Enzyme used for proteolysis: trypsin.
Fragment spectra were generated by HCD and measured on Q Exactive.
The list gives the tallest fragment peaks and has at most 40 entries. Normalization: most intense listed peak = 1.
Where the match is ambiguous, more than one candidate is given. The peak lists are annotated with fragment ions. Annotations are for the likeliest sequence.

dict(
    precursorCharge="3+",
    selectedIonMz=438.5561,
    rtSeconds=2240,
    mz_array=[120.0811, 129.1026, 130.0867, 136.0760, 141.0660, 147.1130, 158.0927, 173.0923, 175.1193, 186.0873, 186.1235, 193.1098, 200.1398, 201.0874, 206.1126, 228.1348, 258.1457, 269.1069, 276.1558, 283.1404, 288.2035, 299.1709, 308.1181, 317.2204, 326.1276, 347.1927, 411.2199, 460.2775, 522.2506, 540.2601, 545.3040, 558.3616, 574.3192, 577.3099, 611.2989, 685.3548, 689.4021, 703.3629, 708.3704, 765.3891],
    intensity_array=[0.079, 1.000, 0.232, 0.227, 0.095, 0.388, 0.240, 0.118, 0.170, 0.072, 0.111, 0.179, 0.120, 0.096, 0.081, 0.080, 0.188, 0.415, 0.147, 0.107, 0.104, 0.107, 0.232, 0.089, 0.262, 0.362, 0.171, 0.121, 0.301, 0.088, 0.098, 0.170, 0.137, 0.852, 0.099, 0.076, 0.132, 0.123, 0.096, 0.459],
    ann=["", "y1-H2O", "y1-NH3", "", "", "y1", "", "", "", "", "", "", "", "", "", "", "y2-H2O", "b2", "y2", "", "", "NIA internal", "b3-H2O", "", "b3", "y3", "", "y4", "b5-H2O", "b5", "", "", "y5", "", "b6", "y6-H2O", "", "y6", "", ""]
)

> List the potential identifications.
  HMGITAENIAEK, probability 0.99

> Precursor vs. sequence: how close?
Error +1.5 ppm vs. calculated m/z 438.5555.

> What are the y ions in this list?
y1, y2, y3, y4, y5 and y6.

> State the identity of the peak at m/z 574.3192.
The ion y5 accounts for m/z 574.3192: the last 5 residues (NIAEK), charge 1+.

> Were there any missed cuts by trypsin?
None.